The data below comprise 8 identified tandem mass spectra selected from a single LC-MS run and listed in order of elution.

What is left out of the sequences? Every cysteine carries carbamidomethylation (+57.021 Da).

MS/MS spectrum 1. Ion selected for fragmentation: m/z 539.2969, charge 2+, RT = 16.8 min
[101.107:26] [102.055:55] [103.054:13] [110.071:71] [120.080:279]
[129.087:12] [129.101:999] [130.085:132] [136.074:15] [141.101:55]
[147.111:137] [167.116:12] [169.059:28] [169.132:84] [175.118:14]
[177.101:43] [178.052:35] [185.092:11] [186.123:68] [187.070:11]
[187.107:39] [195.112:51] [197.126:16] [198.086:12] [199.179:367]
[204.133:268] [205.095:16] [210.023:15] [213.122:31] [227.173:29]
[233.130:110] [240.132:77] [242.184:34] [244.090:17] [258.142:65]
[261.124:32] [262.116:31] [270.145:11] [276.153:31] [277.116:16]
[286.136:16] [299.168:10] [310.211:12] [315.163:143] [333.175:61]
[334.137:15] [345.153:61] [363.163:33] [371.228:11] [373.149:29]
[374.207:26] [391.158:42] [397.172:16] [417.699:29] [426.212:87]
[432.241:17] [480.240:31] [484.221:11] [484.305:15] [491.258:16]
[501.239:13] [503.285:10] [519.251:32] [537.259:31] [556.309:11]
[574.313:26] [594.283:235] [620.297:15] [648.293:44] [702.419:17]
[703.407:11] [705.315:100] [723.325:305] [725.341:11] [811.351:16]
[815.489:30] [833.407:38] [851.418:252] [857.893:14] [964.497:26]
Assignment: LIKEGGFEGK
Certainty: confident, 99%
Elemental formula: C49H80N12O15
Order not fixed by the main ion series: none
Peak assignments:
- 101.11: immonium K
- 102.06: immonium E
- 120.08: immonium F
- 129.10: y1-H2O
- 130.09: y1-NH3
- 147.11: y1
- 169.06: internal EG-H2O
- 177.10: internal GF-CO
- 186.12: y2-H2O
- 187.07: internal EG
- 187.11: y2-NH3
- 199.18: a2
- 204.13: y2
- 205.10: internal GF
- 227.17: b2
- 240.13: internal KE-H2O
- 242.18: internal IK
- 244.09: internal EGG
- 258.14: internal KE
- 262.12: internal GGF
- 277.12: internal FE
- 315.16: y3-H2O
- 333.18: y3
- 334.14: internal GFE
- 371.23: internal IKE
- 391.16: internal EGGF
- 417.70: y8-NH3²⁺
- 426.21: y8²⁺
- 480.24: y4
- 484.31: b4
- 519.25: y5-H2O
- 537.26: y5
- 594.28: y6
- 705.32: y7-H2O
- 723.33: y7
- 833.41: y8-H2O
- 851.42: y8
- 964.50: y9

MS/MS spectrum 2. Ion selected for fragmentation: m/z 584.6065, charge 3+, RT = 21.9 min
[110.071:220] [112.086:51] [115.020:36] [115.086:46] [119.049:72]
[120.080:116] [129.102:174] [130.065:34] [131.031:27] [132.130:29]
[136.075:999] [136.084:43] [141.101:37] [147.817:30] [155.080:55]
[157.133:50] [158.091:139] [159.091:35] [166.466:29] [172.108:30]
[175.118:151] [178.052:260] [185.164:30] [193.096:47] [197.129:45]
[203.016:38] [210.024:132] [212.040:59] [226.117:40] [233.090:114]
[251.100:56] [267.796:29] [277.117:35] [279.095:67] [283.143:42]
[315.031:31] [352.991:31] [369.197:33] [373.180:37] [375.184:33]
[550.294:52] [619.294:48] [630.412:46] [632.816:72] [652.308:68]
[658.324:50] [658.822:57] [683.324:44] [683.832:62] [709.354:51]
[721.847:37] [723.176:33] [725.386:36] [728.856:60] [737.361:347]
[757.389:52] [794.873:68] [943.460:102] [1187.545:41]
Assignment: YDGTSERPVQGWSGGR
Certainty: probable, 90%
Elemental formula: C74H110N24O26
Order not fixed by the main ion series: G3-T4, S5-E6, P8-Q10, G11-G15
Peak assignments:
- 112.09: immonium R-NH3
- 136.08: immonium Y
- 158.09: y1-NH3
- 159.09: immonium W
- 175.12: y1
- 197.13: internal PV
- 251.10: a2
- 279.10: b2
- 373.18: internal SER
- 550.29: y10²⁺
- 619.29: y6
- 658.32: y12²⁺
- 658.82: y12²⁺ iso1
- 728.86: y14-NH3²⁺
- 737.36: y14²⁺
- 794.87: y15²⁺
- 943.46: y9

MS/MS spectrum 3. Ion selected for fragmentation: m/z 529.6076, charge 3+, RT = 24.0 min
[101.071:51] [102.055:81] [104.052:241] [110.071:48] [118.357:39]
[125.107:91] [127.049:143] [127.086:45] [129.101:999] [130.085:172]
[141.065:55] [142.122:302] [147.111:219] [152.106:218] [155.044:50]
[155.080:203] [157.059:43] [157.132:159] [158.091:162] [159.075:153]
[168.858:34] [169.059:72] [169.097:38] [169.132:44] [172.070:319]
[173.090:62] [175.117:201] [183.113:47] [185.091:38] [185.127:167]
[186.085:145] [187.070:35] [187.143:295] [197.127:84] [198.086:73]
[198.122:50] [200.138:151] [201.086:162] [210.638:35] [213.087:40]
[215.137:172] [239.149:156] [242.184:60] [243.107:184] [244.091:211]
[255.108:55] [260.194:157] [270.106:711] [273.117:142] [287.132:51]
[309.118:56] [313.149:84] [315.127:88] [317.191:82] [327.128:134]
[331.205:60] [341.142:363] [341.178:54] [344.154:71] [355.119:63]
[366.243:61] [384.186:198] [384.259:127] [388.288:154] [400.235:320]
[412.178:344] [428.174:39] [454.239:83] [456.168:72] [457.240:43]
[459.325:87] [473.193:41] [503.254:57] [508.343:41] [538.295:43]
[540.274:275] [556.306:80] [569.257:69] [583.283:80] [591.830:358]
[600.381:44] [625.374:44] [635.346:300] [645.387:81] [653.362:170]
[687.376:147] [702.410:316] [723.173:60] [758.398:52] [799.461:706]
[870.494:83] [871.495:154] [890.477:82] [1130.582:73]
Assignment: LTGNAEMAPGDAAKIK
Certainty: confident, 99%
Elemental formula: C67H115N19O23S
Order not fixed by the main ion series: L1-T2, G3-A5, E6-M7, D11-A12
Peak assignments:
- 102.06: immonium E
- 104.05: immonium M
- 129.10: y1-H2O
- 130.09: y1-NH3
- 147.11: y1
- 187.14: a2
- 197.13: b2-H2O
- 215.14: b2
- 242.18: y2-H2O
- 243.11: internal GNA
- 244.09: internal GDA
- 255.11: internal TGN-H2O
- 260.19: y2
- 270.11: internal PGD
- 273.12: internal TGN
- 315.13: internal NAE
- 341.14: internal APGD
- 344.15: internal TGNA
- 384.26: internal AAKI
- 388.29: y3
- 400.24: y8²⁺
- 412.18: internal PGDAA
- 457.24: b5
- 459.33: y4
- 540.27: internal PGDAAK
- 569.26: b6-NH3
- 645.39: y6
- 702.41: y7
- 799.46: y8
- 870.49: y9
- 1130.58: y11

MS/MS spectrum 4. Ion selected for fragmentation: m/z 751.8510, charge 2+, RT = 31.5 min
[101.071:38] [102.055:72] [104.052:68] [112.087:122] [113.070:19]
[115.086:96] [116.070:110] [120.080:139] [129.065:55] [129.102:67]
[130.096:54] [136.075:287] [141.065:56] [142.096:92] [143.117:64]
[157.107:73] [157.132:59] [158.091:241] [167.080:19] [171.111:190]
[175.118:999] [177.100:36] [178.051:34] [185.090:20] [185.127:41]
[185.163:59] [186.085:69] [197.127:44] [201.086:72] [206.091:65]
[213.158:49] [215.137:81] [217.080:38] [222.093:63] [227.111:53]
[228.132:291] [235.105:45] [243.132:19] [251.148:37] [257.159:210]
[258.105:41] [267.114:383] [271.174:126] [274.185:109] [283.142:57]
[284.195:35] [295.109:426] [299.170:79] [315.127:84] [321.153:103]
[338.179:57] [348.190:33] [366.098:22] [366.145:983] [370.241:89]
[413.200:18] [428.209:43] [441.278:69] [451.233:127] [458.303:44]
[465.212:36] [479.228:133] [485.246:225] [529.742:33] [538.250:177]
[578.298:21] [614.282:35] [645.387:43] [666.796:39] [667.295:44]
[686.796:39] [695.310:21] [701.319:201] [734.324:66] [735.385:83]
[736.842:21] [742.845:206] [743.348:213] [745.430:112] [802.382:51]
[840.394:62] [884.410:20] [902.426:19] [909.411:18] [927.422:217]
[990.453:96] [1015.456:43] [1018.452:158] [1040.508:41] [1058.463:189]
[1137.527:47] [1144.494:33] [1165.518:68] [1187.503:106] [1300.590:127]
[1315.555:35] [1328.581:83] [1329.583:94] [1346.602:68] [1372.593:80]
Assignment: LGGAEMSRSEFYR
Certainty: confident, 99%
Elemental formula: C64H99N19O21S
Order not fixed by the main ion series: M6-R8
Peak assignments:
- 101.07: internal GA-CO
- 102.06: immonium E
- 104.05: immonium M
- 112.09: immonium R-NH3
- 120.08: immonium F
- 129.07: internal GA
- 136.08: immonium Y
- 143.12: a2
- 157.11: y1-H2O
- 158.09: y1-NH3
- 171.11: b2
- 175.12: y1
- 186.09: internal GGA
- 201.09: internal AE
- 217.08: internal SE
- 228.13: b3
- 258.11: internal GAE
- 271.17: a4
- 299.17: b4
- 315.13: internal GGAE
- 321.15: y2-NH3
- 338.18: y2
- 428.21: b5
- 485.25: y3
- 538.25: y8²⁺
- 614.28: y4
- 666.80: y11²⁺
- 667.30: y11²⁺ iso1
- 686.80: y12-NH3²⁺
- 695.31: y12²⁺
- 701.32: y5
- 742.85: precursor-H2O²⁺
- 743.35: precursor-H2O²⁺ iso1
- 802.38: b8
- 840.39: y6-NH3
- 927.42: y7-NH3
- 990.45: a10
- 1018.45: b10
- 1058.46: y8-NH3
- 1137.53: a11
- 1165.52: b11
- 1187.50: y9-NH3
- 1300.59: a12
- 1315.56: y11-NH3
- 1328.58: b12
- 1329.58: b12 iso1
- 1372.59: y12-NH3

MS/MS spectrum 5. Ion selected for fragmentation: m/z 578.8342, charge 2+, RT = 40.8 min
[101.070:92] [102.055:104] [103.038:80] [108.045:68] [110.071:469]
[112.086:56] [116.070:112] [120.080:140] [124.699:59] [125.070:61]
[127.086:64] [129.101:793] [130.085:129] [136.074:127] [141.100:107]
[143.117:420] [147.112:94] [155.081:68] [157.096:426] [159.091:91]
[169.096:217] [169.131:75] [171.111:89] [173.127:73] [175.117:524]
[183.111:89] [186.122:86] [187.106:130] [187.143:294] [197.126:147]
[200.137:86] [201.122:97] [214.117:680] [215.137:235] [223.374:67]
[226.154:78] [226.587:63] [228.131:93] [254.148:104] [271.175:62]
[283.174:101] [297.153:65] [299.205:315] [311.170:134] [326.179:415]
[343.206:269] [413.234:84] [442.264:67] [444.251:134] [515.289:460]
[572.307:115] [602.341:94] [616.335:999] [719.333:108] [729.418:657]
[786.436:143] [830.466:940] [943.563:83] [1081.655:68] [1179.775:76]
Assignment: VGGLTLTATPAR
Certainty: confident, 99%
Elemental formula: C50H89N15O16
Order not fixed by the main ion series: V1-G2, P10-A11
Peak assignments:
- 112.09: immonium R-NH3
- 129.10: a2
- 141.10: internal PA-CO
- 143.12: internal GL-CO
- 157.10: b2
- 169.10: internal PA
- 171.11: internal GL
- 175.12: y1
- 186.12: a3
- 187.14: internal LT-CO
- 197.13: internal LT-H2O
- 214.12: b3
- 215.14: internal LT
- 228.13: internal GGL
- 326.18: y3-NH3
- 343.21: y3
- 444.25: y4
- 515.29: y5
- 616.34: y6
- 729.42: y7
- 830.47: y8

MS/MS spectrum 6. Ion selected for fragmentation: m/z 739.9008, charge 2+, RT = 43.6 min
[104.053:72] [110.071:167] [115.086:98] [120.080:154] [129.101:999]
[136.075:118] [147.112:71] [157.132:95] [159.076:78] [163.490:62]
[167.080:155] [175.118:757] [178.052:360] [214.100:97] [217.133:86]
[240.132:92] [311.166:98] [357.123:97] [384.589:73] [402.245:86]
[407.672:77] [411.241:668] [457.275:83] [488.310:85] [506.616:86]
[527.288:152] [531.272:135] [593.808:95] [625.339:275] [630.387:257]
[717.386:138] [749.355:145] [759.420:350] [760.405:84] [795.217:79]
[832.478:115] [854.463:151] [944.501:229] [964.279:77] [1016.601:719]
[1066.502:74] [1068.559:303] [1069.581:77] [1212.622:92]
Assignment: GVRVDLVDVDHVR
Certainty: probable, 90%
Elemental formula: C63H107N21O20
Order not fixed by the main ion series: G1-D5, L6-D8, V9-D10, H11-V12
Peak assignments:
- 110.07: immonium H
- 129.10: a2
- 175.12: y1
- 411.24: y3
- 527.29: b5
- 625.34: y5
- 854.46: b8
- 1068.56: b10

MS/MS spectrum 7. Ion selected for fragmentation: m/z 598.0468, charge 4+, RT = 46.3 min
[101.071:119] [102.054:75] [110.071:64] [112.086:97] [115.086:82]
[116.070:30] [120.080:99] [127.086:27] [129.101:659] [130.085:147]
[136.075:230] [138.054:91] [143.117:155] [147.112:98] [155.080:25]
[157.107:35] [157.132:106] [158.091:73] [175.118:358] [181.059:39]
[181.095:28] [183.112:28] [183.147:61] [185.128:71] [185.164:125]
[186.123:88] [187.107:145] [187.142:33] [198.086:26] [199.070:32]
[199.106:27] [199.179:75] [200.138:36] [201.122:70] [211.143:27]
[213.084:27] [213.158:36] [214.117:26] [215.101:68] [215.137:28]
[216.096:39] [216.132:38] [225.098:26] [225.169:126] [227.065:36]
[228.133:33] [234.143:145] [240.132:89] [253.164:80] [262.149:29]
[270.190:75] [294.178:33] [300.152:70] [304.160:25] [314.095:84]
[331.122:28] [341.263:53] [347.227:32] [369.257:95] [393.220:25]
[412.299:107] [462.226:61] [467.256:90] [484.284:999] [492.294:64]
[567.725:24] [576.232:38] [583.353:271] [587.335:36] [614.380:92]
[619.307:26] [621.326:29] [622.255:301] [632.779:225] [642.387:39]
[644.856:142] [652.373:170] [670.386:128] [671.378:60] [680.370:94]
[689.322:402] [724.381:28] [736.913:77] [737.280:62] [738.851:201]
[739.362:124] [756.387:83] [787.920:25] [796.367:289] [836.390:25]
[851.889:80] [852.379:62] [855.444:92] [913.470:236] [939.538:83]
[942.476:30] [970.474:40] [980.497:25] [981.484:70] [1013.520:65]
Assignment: RLVDVSQDVIIREEDCGTER
Certainty: confident, 99%
Elemental formula: C97H165N31O37S
Order not fixed by the main ion series: R1-L2, R12-E14, G17-T18
Peak assignments:
- 101.07: immonium Q
- 102.05: immonium E
- 112.09: immonium R-NH3
- 127.09: b2-NH3²⁺
- 157.11: y1-H2O
- 158.09: y1-NH3
- 175.12: y1
- 185.16: internal LV-CO
- 187.11: internal VS
- 198.09: internal SQ-H2O
- 213.16: internal LV
- 215.10: internal VD
- 216.10: internal SQ
- 253.16: b2-NH3
- 270.19: b2
- 304.16: y2
- 331.12: internal SQD
- 341.26: a3
- 369.26: b3
- 462.23: y4
- 467.26: b4-NH3
- 484.28: b4
- 567.73: y9-NH3²⁺
- 576.23: y9²⁺
- 583.35: b5
- 622.26: y5
- 632.78: y10²⁺
- 642.39: a6
- 652.37: b6-H2O
- 670.39: b6
- 689.32: y11²⁺
- 737.28: y6
- 738.85: y12²⁺
- 796.37: y13²⁺
- 851.89: y14-NH3²⁺
- 913.47: b8

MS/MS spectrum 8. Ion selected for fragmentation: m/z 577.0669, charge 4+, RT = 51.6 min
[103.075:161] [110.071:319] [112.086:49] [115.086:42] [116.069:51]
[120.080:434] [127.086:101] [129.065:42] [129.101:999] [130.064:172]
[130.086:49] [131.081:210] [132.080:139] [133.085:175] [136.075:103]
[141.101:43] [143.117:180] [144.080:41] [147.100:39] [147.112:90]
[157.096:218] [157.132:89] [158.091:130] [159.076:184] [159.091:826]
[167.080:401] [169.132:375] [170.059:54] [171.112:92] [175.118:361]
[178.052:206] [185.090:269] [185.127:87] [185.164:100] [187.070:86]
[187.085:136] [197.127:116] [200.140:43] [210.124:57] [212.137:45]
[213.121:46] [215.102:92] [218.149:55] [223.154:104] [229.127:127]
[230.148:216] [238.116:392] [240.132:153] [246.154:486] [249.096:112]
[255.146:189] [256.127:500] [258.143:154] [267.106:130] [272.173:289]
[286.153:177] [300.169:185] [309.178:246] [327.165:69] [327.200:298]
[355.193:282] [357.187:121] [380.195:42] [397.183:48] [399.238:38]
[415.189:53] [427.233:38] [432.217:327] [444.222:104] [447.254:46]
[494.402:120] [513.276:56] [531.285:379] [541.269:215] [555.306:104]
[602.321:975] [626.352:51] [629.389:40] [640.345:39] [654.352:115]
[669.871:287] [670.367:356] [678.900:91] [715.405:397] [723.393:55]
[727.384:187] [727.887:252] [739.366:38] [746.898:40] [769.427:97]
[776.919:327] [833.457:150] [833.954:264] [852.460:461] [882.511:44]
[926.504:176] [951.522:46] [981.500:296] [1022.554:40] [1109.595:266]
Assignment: VPSAVWIVDTKKEHIAVGEAR
Certainty: confident, 99%
Elemental formula: C104H169N29O30
Order not fixed by the main ion series: V1-P2, S3-A4, T10-K11, G18-E19
Peak assignments:
- 110.07: immonium H
- 112.09: immonium R-NH3
- 129.10: internal VG-CO
- 131.08: internal SA-CO
- 143.12: internal AV-CO
- 157.10: internal VG
- 157.13: internal IA-CO
- 158.09: y1-NH3
- 159.08: internal SA
- 159.09: immonium W
- 167.08: internal PS-H2O
- 169.13: a2
- 171.11: internal AV
- 175.12: y1
- 185.09: internal PS
- 185.13: internal IA
- 187.07: internal GE
- 197.13: b2
- 212.14: internal TK-H2O
- 215.10: internal VD
- 229.13: y2-NH3
- 230.15: internal TK
- 238.12: internal PSA-H2O
- 240.13: internal KE-H2O
- 246.15: y2
- 249.10: internal EH-H2O
- 256.13: internal PSA
- 258.14: internal KE
- 267.11: internal EH
- 272.17: internal WI-CO
- 286.15: internal VW
- 300.17: internal WI
- 327.20: a4
- 355.19: b4
- 357.19: y3-H2O
- 399.24: internal VWI
- 415.19: y4-NH3
- 432.22: y4
- 444.22: internal SAVW
- 513.28: y5-H2O
- 531.29: y5
- 541.27: internal PSAVW
- 555.31: y10²⁺
- 602.32: y6
- 640.35: b6
- 654.35: internal PSAVWI
- 669.87: y12²⁺
- 670.37: y12²⁺ iso1
- 715.41: y7
- 727.38: y13²⁺
- 727.89: y13²⁺ iso1
- 776.92: y14²⁺
- 833.46: y15²⁺
- 833.95: y15²⁺ iso1
- 852.46: y8
- 926.50: y16²⁺
- 981.50: y9
- 1109.60: y10

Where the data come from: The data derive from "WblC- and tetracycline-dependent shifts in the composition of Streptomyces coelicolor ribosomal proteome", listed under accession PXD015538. Biological source: Streptomyces coelicolor A3(2). Conditions of this sample: strain: A3(2); material: 70S ribosome fraction; genotype: wblC deletion mutant; treatment: tetracycline; dose: 0.25 µg/ml; time: 2 h. Protease for the digest: trypsin. Which instrument and fragmentation? Q Exactive and HCD.